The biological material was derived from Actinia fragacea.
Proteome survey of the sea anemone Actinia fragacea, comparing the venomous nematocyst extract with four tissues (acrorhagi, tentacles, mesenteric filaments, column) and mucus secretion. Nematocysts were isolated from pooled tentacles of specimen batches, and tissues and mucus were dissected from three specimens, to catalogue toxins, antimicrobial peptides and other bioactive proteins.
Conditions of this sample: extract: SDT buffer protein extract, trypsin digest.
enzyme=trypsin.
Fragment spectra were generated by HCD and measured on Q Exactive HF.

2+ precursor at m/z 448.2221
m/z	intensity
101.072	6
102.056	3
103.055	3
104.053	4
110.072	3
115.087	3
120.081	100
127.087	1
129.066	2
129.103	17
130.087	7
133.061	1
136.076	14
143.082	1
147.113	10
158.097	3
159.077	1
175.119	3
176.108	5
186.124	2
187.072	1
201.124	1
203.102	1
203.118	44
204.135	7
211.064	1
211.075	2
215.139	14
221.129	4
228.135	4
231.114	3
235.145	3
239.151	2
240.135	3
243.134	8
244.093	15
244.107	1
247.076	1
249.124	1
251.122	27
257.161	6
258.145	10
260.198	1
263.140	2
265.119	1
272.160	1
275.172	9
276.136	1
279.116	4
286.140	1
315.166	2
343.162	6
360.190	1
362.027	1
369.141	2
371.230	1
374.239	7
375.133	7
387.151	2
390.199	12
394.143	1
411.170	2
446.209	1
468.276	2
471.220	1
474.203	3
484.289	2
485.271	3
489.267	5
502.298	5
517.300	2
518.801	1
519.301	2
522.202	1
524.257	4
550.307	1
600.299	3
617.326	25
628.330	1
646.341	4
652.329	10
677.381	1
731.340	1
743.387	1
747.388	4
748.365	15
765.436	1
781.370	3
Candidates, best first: {"FMDQNIK": 0.99}
Mods: none; Formula: C39H62N10O12S; Precursor mass error: +3.0 ppm; Bonds covered: 6 of 6; Residues the ladder does not order: none
Peak annotations: 101.072 is immonium Q | 104.053 is immonium M | 120.081 is immonium F | 129.103 is y1-H2O | 130.087 is y1-NH3 | 147.113 is y1 | 228.135 is internal NI | 244.093 is internal DQ | 247.076 is internal MD | 251.122 is a2 | 260.198 is y2 | 279.116 is b2 | 374.239 is y3 | 375.133 is internal MDQ | 394.143 is b3 | 471.220 is internal DQNI | 484.289 is y4-H2O | 485.271 is y4-NH3 | 502.298 is y4 | 522.202 is b4 | 600.299 is y5-NH3 | 617.326 is y5 | 731.340 is y6-NH3 | 748.365 is y6